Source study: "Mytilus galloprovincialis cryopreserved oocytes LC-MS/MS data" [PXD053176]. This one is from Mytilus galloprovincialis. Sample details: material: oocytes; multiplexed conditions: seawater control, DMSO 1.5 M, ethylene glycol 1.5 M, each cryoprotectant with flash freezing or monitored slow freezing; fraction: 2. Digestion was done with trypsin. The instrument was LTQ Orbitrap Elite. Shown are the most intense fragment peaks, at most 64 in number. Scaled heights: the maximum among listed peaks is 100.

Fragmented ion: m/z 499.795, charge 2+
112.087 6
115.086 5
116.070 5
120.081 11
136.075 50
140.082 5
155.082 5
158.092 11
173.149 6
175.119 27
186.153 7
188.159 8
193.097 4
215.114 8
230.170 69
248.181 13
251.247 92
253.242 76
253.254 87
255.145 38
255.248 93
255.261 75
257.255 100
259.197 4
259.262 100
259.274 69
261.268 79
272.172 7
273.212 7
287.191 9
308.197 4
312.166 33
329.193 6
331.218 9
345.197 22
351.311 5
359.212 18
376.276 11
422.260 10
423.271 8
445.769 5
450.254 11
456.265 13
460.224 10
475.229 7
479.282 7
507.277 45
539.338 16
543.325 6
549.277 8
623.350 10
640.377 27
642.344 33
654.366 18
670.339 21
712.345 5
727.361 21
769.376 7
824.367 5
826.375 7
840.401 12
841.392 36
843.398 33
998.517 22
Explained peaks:
m/z 112.09: immonium R-NH3
m/z 158.09: y1-NH3+
m/z 175.12: y1+
m/z 230.17: intact tag
m/z 331.22: a1+
m/z 359.21: b1+
m/z 456.27: b2+
m/z 543.33: y5+
m/z 623.35: y6-NH3+
m/z 640.38: y6+
Peptide call: [TMT6plex]-EPPISAR
Assignment confidence: 90%
Modifications: a TMT 6/10/11-plex tag on the N-terminus; Calculated monoisotopic mass: 997.5759 Da; Share of listed intensity explained: 12%; Backbone bonds with an ion: 3 of 6; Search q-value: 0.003; Source protein: PID domain-containing protein (MGAL_10B082430, A0A8B6CF89); Location: 271-277; Organism: Mytilus galloprovincialis; Order not shown by the fragments: P3-A6
Further peaks fit a co-eluting peptide: [TMT6plex]-GYGYGPR (2+), giving y2+ 272.17, y3+ 329.19, b2+ 450.25, b3+ 507.28, y5+ 549.28, b4+ 670.34, y6+ 712.35, b5+ 727.36